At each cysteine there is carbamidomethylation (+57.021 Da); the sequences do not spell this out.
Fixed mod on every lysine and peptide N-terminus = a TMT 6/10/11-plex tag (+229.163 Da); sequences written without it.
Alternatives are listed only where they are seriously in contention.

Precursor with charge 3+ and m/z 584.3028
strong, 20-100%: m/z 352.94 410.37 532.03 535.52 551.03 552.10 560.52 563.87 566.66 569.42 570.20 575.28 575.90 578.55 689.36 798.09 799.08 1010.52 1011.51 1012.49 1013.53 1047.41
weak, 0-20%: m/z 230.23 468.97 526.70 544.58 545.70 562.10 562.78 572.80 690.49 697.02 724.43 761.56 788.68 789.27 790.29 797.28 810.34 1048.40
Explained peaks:
  352.94 y4^2
  410.37 y5^2
  532.03 y7^2
  578.55 parent-H2O^3
  689.36 b5
  690.49 b5 iso1
  697.02 y11^2
  789.27 b11^2
  1047.41 b8
  1048.40 b8 iso1
Rank 1: EGGTDNEDATKR [95%]
Modifications: only the fixed ones
Molecular formula: C65[13C]8H121N19[15N]2O28
Cleavages seen: 5 of 11
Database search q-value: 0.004
Protein match: Cingulin-like protein 1 (Cgnl1, Q6AW69)
Organism: Mus musculus
Observed mass: 1749.887 Da
Order not shown by the fragments: G2-D5, N6-E7, A9-K11

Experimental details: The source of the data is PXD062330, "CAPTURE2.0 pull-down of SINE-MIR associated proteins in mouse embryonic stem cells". The sample was sourced from Mus musculus. Experimental condition: strain: embryonic stem cells; material: cells; extract: CAPTURE2.0 biotin pull-down (biotinylated dCas9 with MIR-targeting sgRNAs). Proteins were proteolysed with trypsin. MS2 spectra: CID, acquired on Orbitrap Eclipse. The fragment scans are low resolution (about ±0.5 m/z).